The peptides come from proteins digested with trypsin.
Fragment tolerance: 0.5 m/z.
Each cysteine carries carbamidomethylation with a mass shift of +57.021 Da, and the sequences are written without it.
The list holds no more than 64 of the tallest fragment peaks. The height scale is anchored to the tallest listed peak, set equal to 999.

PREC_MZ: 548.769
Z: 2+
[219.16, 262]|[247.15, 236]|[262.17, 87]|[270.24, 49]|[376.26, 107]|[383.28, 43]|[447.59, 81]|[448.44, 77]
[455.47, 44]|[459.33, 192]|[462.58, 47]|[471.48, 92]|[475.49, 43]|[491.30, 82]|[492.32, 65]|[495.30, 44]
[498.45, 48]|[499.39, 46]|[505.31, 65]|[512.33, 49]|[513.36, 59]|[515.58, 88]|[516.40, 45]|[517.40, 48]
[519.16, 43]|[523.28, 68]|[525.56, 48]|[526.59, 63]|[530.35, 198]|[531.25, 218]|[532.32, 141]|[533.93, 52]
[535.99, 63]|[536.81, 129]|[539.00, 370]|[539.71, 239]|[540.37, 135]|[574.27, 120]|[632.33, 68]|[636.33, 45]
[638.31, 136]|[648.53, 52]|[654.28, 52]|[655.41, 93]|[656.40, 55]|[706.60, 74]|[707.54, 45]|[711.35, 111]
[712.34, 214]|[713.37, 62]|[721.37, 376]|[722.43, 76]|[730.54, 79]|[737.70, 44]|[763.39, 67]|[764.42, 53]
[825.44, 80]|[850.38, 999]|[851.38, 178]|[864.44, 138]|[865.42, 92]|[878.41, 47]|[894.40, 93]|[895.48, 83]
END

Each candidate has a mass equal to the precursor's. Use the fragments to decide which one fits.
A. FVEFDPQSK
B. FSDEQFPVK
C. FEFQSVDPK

A, FVEFDPQSK. Matched fragment ions of the b and y series: 9 for A, 2 for B and 1 for C.

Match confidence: 0.99
Matched peaks: 219.16 a2 | 247.15 b2 | 376.26 b3 | 459.33 y4 | 495.30 a4 | 505.31 b4-H2O | 523.28 b4 | 539.71 prec-H2O(2+) | 574.27 y5 | 638.31 b5 | 721.37 y6 | 722.43 y6 M+1 | 850.38 y7 | 851.38 y7 M+1